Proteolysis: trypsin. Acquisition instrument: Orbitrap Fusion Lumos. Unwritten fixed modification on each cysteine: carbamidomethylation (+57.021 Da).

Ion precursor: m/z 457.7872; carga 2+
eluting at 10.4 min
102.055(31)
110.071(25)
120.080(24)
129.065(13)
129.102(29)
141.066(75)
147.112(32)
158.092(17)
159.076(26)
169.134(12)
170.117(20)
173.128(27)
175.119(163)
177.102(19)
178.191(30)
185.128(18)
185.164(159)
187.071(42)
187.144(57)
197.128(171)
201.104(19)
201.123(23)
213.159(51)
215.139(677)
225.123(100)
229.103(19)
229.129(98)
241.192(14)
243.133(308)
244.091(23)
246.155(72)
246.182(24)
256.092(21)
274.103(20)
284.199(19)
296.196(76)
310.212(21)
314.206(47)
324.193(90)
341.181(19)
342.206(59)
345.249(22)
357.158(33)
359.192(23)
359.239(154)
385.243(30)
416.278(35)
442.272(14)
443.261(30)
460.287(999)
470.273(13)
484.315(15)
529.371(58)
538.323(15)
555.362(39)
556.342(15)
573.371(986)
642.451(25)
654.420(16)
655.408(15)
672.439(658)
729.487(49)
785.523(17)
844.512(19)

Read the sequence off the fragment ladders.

Charge 2+ and m/z 457.7872 put the neutral mass of the precursor at 913.560 Da.

y ladder as read from the C-terminus, with water plus a proton (19.018) as the base:
y1 175.119: +156.101 = R
y2 246.155: +71.036 = A
y3 359.239: +113.084 = L/I
y4 460.287: +101.048 = T
y5 573.371: +113.084 = L/I
y6 672.439: +99.068 = V
y7 785.523: +113.084 = L/I
Interval from the last y ion to the full peptide (MH+): 129.04 = E

b ladder from the N-terminus, baseline proton = 1.007:
b2 243.133: +242.126 = a gap consistent with E + L/I, or K + N
b3 342.206: +99.073 = V

Result: ELVITIAR, 913.560 Da (calculated). Caveat: nothing in these steps tells L from I.

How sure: secure, 99%
Interpreted peaks: 102.055 [a1+] | 158.092 [y1-NH3+] | 175.119 [y1+] | 185.128 [internal IA] | 185.164 [internal LV-CO] | 213.159 [internal LV] | 215.139 [a2+] | 225.123 [b2-H2O+] | 229.129 [y2-NH3+] | 243.133 [b2+] | 246.155 [y2+] | 314.206 [a3+] | 324.193 [b3-H2O+] | 342.206 [b3+] | 359.239 [y3+] | 442.272 [y4-H2O+] | 443.261 [y4-NH3+] | 460.287 [y4+] | 538.323 [b5-H2O+] | 555.362 [y5-H2O+] | 573.371 [y5+] | 655.408 [y6-NH3+] | 672.439 [y6+] | 785.523 [y7+]